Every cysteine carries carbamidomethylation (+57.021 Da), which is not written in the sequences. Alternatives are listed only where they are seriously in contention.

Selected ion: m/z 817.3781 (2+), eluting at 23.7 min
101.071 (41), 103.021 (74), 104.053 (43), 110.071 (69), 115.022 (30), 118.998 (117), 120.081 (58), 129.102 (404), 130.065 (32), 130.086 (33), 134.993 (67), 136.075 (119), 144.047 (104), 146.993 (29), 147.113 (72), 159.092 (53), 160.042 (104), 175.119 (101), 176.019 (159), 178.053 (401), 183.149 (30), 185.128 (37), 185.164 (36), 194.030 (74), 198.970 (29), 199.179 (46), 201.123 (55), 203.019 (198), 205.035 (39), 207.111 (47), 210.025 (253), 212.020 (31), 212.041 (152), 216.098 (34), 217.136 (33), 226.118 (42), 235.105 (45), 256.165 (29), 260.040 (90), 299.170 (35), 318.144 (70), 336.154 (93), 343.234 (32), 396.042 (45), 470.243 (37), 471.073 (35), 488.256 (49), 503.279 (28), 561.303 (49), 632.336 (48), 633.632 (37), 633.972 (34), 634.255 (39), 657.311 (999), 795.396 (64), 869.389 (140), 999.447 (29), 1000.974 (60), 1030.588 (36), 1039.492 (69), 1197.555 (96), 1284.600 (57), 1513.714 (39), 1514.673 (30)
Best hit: SFTMQGLPDPPCQR (confidence 0.90)
Modifications: only the fixed ones
Elemental formula: C69H108N20O22S2
Monoisotopic mass: 1632.7388 Da
Matched intensity: 31%
Backbone bonds with an ion: 6 of 13
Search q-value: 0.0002
Protein: Kinesin-like protein KIF17 (Kif17, Q99PW8)
Stretches of unproven order: S1-F2, M4-Q5, G6-L7, P8-D9, P10-Q13
Fragment matches:
101.071 41 Imm-Q
103.021 74 ?
104.053 43 Imm-M
110.071 69 ?
115.022 30 ?
118.998 117 ?
120.081 58 Imm-F
129.102 404 ?
130.065 32 ?
130.086 33 ?
134.993 67 ?
136.075 119 ?
144.047 104 ?
146.993 29 ?
147.113 72 ?
159.092 53 ?
160.042 104 ?
175.119 101 y1
176.019 159 ?
178.053 401 ?
183.149 30 ?
185.128 37 ?
185.164 36 ?
194.030 74 ?
198.970 29 ?
199.179 46 ?
201.123 55 ?
203.019 198 ?
205.035 39 ?
207.111 47 a2
210.025 253 ?
212.020 31 ?
212.041 152 ?
216.098 34 ?
217.136 33 ?
226.118 42 ?
235.105 45 b2
256.165 29 ?
260.040 90 ?
299.170 35 QGL internal
318.144 70 b3-H2O
336.154 93 b3
343.234 32 ?
396.042 45 ?
470.243 37 ?
471.073 35 ?
488.256 49 ?
503.279 28 ?
561.303 49 ?
632.336 48 ?
633.632 37 ?
633.972 34 ?
634.255 39 b6-H2O
657.311 999 y5
795.396 64 ?
869.389 140 y7
999.447 29 ?
1000.974 60 ?
1030.588 36 ?
1039.492 69 y9
1197.555 96 ?
1284.600 57 ?
1513.714 39 ?
1514.673 30 ?

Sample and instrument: Taxonomy: Mus musculus. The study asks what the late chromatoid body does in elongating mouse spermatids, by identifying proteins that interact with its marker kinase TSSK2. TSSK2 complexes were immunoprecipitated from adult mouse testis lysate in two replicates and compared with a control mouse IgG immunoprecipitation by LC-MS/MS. Sample conditions: strain: C57BL/6; material: testis lysate; treatment: anti-TSSK2 immunoprecipitation; extract: co-immunoprecipitation on Protein G beads. Protein digestion was performed with trypsin. The mass spectrometer used was Q Exactive HF, with HCD as the fragmentation method.